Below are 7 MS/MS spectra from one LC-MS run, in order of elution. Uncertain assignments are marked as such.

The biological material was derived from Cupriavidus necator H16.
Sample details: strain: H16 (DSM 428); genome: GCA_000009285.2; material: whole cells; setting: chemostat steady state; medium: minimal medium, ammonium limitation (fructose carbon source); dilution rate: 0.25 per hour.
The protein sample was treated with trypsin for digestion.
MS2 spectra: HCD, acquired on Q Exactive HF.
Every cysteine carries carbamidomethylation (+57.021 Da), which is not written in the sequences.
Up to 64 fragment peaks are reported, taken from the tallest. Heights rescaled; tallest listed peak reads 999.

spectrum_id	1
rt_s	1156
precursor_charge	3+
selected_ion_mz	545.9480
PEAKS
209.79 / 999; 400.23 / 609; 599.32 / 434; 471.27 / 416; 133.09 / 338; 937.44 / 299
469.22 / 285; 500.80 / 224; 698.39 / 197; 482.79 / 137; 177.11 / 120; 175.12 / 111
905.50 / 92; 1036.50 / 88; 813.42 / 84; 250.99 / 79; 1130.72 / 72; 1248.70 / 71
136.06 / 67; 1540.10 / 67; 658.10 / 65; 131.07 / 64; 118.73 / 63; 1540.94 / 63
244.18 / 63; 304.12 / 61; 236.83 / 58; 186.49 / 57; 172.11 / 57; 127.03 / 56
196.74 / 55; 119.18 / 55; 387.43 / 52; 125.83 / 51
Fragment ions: 175.12 is y1 +R, 400.23 is y3 +PQ, 471.27 is y4 +A, 599.32 is y5 +Q, 698.39 is y6 +V, 813.42 is y7 +D, 937.44 is b9, 469.22 is b9^2+, 1036.50 is b10 +V, 304.12 is int(STD)
Ranking:
- VPSHNVSTDVQAPQR as its M+1 isotope: 90%
Monoisotopic mass: 1633.8172 Da | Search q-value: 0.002 | Source protein: Citrate lyase beta subunit (citE1, Q0K8F4) | Taxon: Cupriavidus necator

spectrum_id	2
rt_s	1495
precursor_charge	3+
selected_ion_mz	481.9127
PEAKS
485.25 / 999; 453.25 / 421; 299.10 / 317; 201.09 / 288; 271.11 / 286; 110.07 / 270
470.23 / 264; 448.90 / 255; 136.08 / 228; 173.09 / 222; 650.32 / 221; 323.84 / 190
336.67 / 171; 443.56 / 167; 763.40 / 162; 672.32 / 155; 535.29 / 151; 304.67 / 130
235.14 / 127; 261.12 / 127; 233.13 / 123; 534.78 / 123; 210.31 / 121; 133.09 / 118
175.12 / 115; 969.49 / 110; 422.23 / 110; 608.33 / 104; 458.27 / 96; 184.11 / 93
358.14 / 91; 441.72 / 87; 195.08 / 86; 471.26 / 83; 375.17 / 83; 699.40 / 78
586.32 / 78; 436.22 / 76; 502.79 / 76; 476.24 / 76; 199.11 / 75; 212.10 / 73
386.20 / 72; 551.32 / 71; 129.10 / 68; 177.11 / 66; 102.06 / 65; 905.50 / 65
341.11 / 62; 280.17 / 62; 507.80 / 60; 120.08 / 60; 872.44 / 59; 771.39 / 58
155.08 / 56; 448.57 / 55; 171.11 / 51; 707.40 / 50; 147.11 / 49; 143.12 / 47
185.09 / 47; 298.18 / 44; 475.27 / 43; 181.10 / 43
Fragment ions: 175.12 is y1 +R, 336.67 is y5^2+, 386.20 is y6^2+ +V, 872.44 is y7 +T, 969.49 is y8 +P, 485.25 is y8^2+, 534.78 is y9^2+ +V, 443.56 is y11^3+ +PY, 212.10 is b2 +NP, 375.17 is b3 +Y, 471.26 is y4-CH4SO, 608.33 is y5-CH4SO, 304.67 is y5-CH4SO^2+, 707.40 is y6-CH4SO, 905.50 is y8-CH4SO, 453.25 is y8-CH4SO^2+, 476.24 is y8-H2O^2+, 502.79 is y9-CH4SO^2+, 195.08 is b2-NH3, 358.14 is b3-NH3, 184.11 is a2, 280.17 is int(VPT-H2O), 298.18 is int(VPT), 110.07 is imm(H), 136.08 is imm(Y), 535.29 is y9^2+ isotope
Ranking:
- NPYVPTVHM[+15.9949]NVR as its M+1 isotope: 99%
Monoisotopic mass: 1441.7136 Da | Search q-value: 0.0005 | Source protein: Oxygen-dependent coproporphyrinogen-III oxidase (hemF, Q0KD61) | Taxon: Cupriavidus necator

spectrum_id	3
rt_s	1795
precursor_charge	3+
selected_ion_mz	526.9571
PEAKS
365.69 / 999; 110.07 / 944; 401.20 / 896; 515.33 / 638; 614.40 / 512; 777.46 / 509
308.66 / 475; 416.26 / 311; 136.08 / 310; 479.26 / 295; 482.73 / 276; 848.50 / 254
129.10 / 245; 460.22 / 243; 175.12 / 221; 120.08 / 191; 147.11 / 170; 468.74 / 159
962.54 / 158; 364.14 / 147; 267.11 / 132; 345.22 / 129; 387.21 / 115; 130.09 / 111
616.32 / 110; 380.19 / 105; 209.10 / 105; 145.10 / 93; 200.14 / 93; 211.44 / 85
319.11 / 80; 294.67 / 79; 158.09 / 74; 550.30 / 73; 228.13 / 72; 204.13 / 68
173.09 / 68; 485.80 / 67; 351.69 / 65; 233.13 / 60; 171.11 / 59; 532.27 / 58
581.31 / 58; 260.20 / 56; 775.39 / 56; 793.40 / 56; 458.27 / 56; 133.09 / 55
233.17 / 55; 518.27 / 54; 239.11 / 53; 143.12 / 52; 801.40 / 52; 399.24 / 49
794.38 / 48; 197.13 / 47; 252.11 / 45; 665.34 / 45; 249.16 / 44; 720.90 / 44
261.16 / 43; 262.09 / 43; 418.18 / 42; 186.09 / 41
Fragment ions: 175.12 is y1 +R, 345.22 is y3 +GL, 416.26 is y4 +A, 515.33 is y5 +V, 614.40 is y6 +V, 777.46 is y7 +Y, 848.50 is y8 +A, 962.54 is y9 +N, 550.30 is y10^2+ +H, 720.90 is y13^2+ +EIV, 267.11 is b2 +HE, 380.19 is b3 +I, 479.26 is b4 +V, 616.32 is b5 +H, 308.66 is b5^2+, 365.69 is b6^2+ +N, 801.40 is b7 +A, 401.20 is b7^2+, 482.73 is b8^2+ +Y, 532.27 is b9^2+ +V, 158.09 is y1-NH3, 399.24 is y4-NH3, 239.11 is a2, 143.12 is int(VA-CO), 171.11 is int(VA), 186.09 is int(NA), 228.13 is int(VAG), 252.11 is int(HN), 110.07 is imm(H), 136.08 is imm(Y)
Ranking:
- HEIVHNAYVVAGLR as its M+1 isotope: 99%
Monoisotopic mass: 1576.8474 Da | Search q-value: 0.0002 | Source protein: 4-hydroxy-3-methylbut-2-enyl diphosphate reductase (ispH, A0AAE6DGV6) | Taxon: Cupriavidus necator

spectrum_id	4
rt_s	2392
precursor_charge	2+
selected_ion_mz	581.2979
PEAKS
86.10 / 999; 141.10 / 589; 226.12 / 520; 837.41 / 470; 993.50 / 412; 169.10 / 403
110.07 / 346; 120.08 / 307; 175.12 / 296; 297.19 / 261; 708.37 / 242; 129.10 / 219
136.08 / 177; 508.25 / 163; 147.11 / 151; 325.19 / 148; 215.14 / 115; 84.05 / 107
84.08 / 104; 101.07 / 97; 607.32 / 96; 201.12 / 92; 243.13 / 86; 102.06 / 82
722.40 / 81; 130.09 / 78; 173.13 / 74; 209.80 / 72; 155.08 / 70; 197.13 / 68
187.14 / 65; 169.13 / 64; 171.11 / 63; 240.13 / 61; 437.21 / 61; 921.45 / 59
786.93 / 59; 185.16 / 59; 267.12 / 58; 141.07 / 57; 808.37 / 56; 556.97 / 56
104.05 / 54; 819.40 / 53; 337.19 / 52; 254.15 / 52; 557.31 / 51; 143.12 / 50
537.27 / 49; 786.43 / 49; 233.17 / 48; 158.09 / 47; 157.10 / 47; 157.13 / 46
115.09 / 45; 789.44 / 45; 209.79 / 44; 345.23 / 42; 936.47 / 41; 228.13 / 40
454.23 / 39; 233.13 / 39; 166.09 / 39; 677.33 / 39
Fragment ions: 175.12 is y1 +R, 437.21 is y3 +FD, 508.25 is y4 +A, 607.32 is y5 +V, 708.37 is y6 +T, 837.41 is y7 +E, 936.47 is y8 +V, 993.50 is y9 +G, 169.10 is b2 +[+26.0157]-AA, 226.12 is b3 +G, 325.19 is b4 +V, 454.23 is b5 +E, 158.09 is y1-NH3, 819.40 is y7-H2O, 537.27 is b6-H2O, 141.10 is a2, 297.19 is a4, 129.10 is int(GV-CO), 143.12 is int(VA-CO), 157.10 is int(GV), 171.11 is int(VA), 173.13 is int(TV-CO), 201.12 is int(TV), 228.13 is int(AGV), 84.05 is imm(E-H2O), 102.06 is imm(E), 120.08 is imm(F)
Ranking:
- [+26.0157]-AAGVETVAFDR: 85%
- another sequence or form: 15%
Monoisotopic mass: 1160.5826 Da | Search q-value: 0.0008 | Source protein: Large ribosomal subunit protein uL18 (rplR, Q0K635) | Taxon: Cupriavidus necator

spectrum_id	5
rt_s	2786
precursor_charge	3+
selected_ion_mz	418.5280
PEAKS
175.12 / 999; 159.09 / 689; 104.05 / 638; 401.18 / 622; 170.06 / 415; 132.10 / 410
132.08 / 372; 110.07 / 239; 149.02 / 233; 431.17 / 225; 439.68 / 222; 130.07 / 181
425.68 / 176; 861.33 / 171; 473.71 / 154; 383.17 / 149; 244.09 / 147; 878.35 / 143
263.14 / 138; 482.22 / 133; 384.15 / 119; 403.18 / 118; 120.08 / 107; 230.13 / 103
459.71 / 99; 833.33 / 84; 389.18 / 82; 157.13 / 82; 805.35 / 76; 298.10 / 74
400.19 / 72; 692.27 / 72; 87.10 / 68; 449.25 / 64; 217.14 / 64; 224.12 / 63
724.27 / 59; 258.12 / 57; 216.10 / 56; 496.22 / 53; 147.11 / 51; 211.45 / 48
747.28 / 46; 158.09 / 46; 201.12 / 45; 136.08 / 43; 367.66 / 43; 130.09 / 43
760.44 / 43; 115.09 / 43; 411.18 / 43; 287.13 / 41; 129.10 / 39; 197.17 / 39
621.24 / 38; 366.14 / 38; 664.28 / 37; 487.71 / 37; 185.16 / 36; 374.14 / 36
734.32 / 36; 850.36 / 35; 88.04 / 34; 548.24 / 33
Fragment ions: 132.10 is y1 +L, 263.14 is y2 +M, 258.12 is b2 +WA, 878.35 is b6, 439.68 is b6^2+, 496.22 is b7^2+ +L, 230.13 is a2, 850.36 is a6, 411.18 is int(CHL), 548.24 is int(HCHL), 621.24 is int(WHCH), 104.05 is imm(M), 110.07 is imm(H), 159.09 is imm(W)
Ranking:
- WAWHCHLML: 60%
- another sequence or form: 40%

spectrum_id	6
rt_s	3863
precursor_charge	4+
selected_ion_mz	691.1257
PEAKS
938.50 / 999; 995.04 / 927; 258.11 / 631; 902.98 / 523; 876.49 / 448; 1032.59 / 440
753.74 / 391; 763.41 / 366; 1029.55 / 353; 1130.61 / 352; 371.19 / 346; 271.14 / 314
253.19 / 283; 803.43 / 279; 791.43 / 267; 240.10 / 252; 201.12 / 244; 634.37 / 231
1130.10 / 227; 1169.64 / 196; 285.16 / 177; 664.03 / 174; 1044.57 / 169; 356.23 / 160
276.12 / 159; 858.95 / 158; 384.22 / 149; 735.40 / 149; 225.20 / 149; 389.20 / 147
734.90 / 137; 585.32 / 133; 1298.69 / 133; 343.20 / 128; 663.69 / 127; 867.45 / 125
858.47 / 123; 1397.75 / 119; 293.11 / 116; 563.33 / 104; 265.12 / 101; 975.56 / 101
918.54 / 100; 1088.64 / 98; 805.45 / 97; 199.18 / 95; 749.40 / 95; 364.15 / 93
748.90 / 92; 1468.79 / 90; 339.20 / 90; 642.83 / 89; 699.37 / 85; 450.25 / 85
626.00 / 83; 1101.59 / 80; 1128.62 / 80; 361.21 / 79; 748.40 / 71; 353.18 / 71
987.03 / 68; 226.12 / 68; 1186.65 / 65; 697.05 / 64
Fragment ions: 450.25 is y3 +QFR, 563.33 is y4 +I, 634.37 is y5 +A, 763.41 is y6 +E, 876.49 is y7 +I, 975.56 is y8 +V, 1032.59 is y9 +G, 1169.64 is y10 +H, 585.32 is y10^2+, 1298.69 is y11 +E, 1397.75 is y12 +V, 1468.79 is y13 +A, 734.90 is y13^2+, 803.43 is y14^2+ +H, 867.45 is y15^2+ +Q, 902.98 is y16^2+ +A, 938.50 is y17^2+ +A, 626.00 is y17^3+, 995.04 is y18^2+ +L, 663.69 is y18^3+, 1044.57 is y19^2+ +V, 1101.59 is y20^2+ +N, 1130.10 is y21^2+ +G, 753.74 is y21^3+, 1186.65 is y22^2+ +L, 791.43 is y22^3+, 276.12 is b3 +STS, 389.20 is b4 +L, 858.95 is y15-NH3^2+, 258.11 is b3-H2O, 371.19 is b4-H2O, 361.21 is a4, 201.12 is int(SL), 271.14 is int(GNV), 285.16 is int(LGN), 384.22 is int(LGNV), 664.03 is y18^3+ isotope, 735.40 is y13^2+ isotope, 1130.61 is y21^2+ isotope
Ranking:
- STSLLGNVLAAQHAVEHGVIEAIQFR as its M+1 isotope: 99%
Monoisotopic mass: 2759.4719 Da | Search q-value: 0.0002 | Source protein: Aminotransferase class IV (Putative D-alanine transaminase) (dat, Q0K8R2) | Taxon: Cupriavidus necator

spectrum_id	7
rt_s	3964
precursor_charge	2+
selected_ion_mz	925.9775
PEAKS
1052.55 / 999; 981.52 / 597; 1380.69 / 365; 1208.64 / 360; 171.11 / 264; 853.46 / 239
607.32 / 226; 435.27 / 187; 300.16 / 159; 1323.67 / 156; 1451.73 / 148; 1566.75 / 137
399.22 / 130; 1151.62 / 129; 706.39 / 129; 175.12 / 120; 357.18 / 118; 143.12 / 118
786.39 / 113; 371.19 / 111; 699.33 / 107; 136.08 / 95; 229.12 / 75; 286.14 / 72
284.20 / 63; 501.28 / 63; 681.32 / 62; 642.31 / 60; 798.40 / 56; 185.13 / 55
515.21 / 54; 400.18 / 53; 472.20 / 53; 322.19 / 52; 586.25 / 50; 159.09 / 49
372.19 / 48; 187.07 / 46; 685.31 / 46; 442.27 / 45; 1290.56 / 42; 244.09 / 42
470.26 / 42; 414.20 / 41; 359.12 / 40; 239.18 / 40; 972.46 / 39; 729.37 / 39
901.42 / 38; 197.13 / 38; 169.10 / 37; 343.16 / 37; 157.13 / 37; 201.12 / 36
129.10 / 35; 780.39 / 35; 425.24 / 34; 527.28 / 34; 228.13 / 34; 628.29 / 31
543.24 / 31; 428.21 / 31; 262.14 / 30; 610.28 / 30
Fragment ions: 175.12 is y1 +R, 322.19 is y2 +F, 435.27 is y3 +L, 607.32 is y5 +GD, 706.39 is y6 +V, 853.46 is y7 +F, 981.52 is y9 +GA, 1052.55 is y10 +A, 1151.62 is y11 +V, 1208.64 is y12 +G, 1323.67 is y13 +N[+0.9840], 1380.69 is y14 +G, 1451.73 is y15 +A, 1566.75 is y16 +D, 171.11 is b2 +VA, 284.20 is b3 +L, 399.22 is b4 +D, 470.26 is b5 +A, 527.28 is b6 +G, 642.31 is b7 +N[+0.9840], 699.33 is b8 +G, 798.40 is b9 +V, 681.32 is b8-H2O, 780.39 is b9-H2O, 143.12 is a2, 442.27 is a5, 157.13 is int(AL-CO), 185.13 is int(AL), 187.07 is int(DA), 201.12 is int(LD-CO), 228.13 is int(GVA), 229.12 is int(LD), 244.09 is int(DAG), 286.14 is int(GDL), 300.16 is int(ALD), 343.16 is int(N[+0.9840]GVA), 357.18 is int(LDAG), 359.12 is int(DAGN[+0.9840]), 371.19 is int(ALDA)
Ranking:
- VALDAGN[+0.9840]GVAGAFVGDLFR as its M+1 isotope: 90%
Monoisotopic mass: 1848.9370 Da | Source protein: Phosphomannomutase (manB2, Q0K7R0) | Taxon: Cupriavidus necator